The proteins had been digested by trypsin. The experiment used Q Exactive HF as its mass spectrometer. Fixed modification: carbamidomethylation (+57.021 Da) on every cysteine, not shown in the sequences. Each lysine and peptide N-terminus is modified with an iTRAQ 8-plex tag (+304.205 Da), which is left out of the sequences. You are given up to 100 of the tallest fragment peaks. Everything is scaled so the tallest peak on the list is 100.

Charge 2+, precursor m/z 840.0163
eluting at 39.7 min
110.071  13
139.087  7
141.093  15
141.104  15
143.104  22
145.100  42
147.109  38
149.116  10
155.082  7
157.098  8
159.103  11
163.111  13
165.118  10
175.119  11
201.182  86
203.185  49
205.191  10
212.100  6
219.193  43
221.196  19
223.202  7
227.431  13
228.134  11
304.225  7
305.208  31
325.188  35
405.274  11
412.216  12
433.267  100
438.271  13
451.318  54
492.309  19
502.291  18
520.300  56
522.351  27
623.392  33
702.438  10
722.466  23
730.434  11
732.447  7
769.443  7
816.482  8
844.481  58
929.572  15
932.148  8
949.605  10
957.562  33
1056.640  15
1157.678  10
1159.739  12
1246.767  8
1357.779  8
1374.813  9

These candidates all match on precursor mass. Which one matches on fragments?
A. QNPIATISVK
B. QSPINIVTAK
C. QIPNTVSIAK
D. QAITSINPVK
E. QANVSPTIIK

QSPINIVTAK, option B.

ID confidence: high, 99%
Fragment annotation:
228.134,internal IN
325.188,internal PIN
405.274,a1
412.216,internal SPIN
433.267,b1
438.271,internal PINI
451.318,y1
492.309,a2
502.291,b2-18
520.300,b2
522.351,y2
623.392,y3
702.438,a4
722.466,y4
730.434,b4
816.482,a5
844.481,b5
929.572,a6
949.605,y6
957.562,b6
1056.640,b7
1157.678,b8
1159.739,y8
1246.767,y9